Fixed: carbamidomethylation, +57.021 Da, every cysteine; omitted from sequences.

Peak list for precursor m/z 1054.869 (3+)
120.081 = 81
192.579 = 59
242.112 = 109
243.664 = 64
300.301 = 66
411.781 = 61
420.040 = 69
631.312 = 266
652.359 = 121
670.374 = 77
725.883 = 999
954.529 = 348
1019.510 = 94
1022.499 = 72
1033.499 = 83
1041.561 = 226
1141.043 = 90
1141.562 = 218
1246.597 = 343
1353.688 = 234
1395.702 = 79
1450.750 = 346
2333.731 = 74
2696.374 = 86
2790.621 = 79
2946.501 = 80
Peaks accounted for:
| m/z | ion |
|---|---|
| 631.312 | y7 |
| 954.529 | y10 +PIL |
| 1041.561 | y11 +S |
| 1353.688 | y14 +PSQ |
| 1450.750 | y15 +P |
| 725.883 | y15(2+) |
| 1141.043 | y22(2+) |
| 1246.597 | y24(2+) +PN |
| 670.374 | b7 |
| 242.112 | b3-H2O |
| 652.359 | b7-H2O |
| 120.081 | imm F |
Likeliest peptide: ATSLPSIPNPFPELCSPPSQSPILGGPSSAR with an M+1 precursor
Probability correct: 0.60
Not ruled out: none of these, probability 0.40
Observed mass: 3161.585 Da (M+1 peak)

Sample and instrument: Sampled organism(s): Homo sapiens. The sample: fraction: 07. Protease used: trypsin. MS2 fragmentation method: HCD.